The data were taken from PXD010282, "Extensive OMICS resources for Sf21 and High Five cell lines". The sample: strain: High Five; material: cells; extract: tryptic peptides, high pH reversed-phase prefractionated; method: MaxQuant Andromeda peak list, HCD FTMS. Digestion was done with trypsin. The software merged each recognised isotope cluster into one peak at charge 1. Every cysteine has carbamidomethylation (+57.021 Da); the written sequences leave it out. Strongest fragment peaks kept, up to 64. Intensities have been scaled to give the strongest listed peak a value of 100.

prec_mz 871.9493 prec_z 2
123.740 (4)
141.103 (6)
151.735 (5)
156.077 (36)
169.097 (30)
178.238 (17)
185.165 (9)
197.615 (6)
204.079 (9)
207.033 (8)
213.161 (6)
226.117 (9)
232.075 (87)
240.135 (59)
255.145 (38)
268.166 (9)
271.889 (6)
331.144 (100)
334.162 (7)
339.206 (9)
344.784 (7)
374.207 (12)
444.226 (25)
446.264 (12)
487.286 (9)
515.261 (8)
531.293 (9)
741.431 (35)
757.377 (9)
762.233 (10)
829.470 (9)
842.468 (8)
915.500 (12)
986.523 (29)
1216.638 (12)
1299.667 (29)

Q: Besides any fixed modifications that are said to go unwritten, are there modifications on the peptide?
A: No.

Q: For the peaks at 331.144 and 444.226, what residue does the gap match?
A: Measured gap 113.082 versus residue mass 113.084: a match to leucine or isoleucine (L/I).

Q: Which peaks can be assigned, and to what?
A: 156.077 y1 | 255.145 y2 | 531.293 y4 | 741.431 y6 | 915.500 y8 | 986.523 y9 | 1299.667 y12 | 232.075 b2 | 331.144 b3 | 444.226 b4 | 515.261 b5 | 204.079 a2 | 185.165 int VI-CO | 213.161 int VI | 374.207 int PLY

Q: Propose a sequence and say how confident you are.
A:
1. ACVIANQASSPLYIVH 0.99